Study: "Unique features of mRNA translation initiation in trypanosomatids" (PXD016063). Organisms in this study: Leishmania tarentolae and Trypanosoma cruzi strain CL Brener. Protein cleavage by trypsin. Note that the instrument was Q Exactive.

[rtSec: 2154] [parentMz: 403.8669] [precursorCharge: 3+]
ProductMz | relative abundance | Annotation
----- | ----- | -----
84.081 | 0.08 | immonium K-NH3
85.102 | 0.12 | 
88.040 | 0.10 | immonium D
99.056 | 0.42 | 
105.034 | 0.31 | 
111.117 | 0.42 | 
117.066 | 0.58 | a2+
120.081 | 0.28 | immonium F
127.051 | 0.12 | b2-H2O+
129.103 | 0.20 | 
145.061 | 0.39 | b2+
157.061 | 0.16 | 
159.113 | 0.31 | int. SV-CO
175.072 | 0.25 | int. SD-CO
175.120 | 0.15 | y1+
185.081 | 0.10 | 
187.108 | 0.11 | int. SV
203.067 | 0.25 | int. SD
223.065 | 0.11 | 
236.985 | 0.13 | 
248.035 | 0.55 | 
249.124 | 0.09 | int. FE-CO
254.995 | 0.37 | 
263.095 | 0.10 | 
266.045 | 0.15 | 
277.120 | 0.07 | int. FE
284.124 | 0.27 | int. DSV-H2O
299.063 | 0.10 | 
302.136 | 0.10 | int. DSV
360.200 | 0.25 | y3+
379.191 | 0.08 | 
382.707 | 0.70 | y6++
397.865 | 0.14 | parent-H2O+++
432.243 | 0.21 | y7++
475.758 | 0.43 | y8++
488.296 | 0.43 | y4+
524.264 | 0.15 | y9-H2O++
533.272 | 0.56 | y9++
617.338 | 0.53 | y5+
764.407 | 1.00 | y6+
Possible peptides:
- GSDSVFEKNAR | 99%
Modifications: none
Calculated monoisotopic mass: 1208.5786 Da
Backbone bonds with an ion: 8 of 10
Order not shown by the fragments: G1-S2, N9-A10